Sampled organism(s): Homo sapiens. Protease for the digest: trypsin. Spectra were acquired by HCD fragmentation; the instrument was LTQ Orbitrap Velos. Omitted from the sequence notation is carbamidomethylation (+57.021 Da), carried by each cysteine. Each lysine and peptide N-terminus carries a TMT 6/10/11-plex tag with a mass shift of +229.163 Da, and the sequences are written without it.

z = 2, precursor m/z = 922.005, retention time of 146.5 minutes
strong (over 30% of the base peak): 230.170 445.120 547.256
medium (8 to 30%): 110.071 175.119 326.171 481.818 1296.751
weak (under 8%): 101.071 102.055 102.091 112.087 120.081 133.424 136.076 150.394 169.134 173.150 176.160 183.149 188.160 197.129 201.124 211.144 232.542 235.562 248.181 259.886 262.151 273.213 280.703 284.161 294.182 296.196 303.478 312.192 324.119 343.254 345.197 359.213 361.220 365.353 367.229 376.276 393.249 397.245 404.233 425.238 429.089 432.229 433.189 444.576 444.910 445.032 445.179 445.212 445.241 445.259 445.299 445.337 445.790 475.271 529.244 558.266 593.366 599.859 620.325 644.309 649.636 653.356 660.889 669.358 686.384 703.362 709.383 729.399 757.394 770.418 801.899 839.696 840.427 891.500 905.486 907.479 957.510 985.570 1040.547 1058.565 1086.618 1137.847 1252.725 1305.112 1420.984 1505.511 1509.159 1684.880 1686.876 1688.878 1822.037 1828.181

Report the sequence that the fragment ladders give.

Taking the precursor at m/z 922.005 with its charge of 2+, we get a neutral mass of 1841.995 Da.

y ions: C-terminus first, starting mass water plus a proton (19.018):
y1 175.119: +156.101 = R
y2 262.151: +87.032 = S
y3 361.220: +99.069 = V
y? 686.384: +325.164 = an unread stretch
y? 985.570: +299.186 = an unread stretch
y? 1086.618: +101.048 = T
y? 1296.751: +210.133 = tentatively L/I + P, order unknown
Delta (MH+ - last y): 546.25 = an unread stretch

For the b series, read from the N-terminus and start from a proton (1.007):
b1 345.197: +344.190 = D with the terminal +229.16
b2 432.229: +87.032 = S
b3 547.256: +115.027 = D
b4 644.309: +97.053 = P
b5 757.394: +113.085 = L/I
b7 957.510: +200.116 = tentatively L/I + S, or T + V, order unknown
b8 1058.565: +101.055 = T

Given the precursor mass, the b ion at 957.510 and the y ion at 985.570 break bonds that are 99.07 apart: V
Given the precursor mass, the b ion at 1058.565 and the y ion at 686.384 break bonds that are 99.06 apart: V

Together the steps give DSDPLTVTV[gap 325.164]VSR, with each open stretch written as its mass. Any L could be I.

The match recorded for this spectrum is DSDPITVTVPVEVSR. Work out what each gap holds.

Gap 325.164 -> PVE (325.164)
Whole peptide: calculated 1841.994 Da, measured 1841.995.

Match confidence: 0.99
Ions assigned:
- tag ion, 230.170
- b3, 547.256
- y12, 1296.751
- int(DPI), 326.171
- y1, 175.119
- b1, 345.197
- b5, 757.394
- y6, 686.384
- y3, 361.220
- b4, 644.309
- b2, 432.229
- a2, 404.233
- b6-H2O, 840.427
- y10, 1086.618
- R-NH3 immonium, 112.087
- int(PIT-H2O), 294.182
- int(VPVE), 425.238
- b7, 957.510
- int(PIT), 312.192
- b8-H2O, 1040.547
- y2, 262.151
- a5, 729.399
- int(VTVP), 397.245
- b8, 1058.565
- b3-H2O, 529.244
- y6-NH3, 669.358
- int(VPV), 296.196
- y9, 985.570
- E immonium, 102.055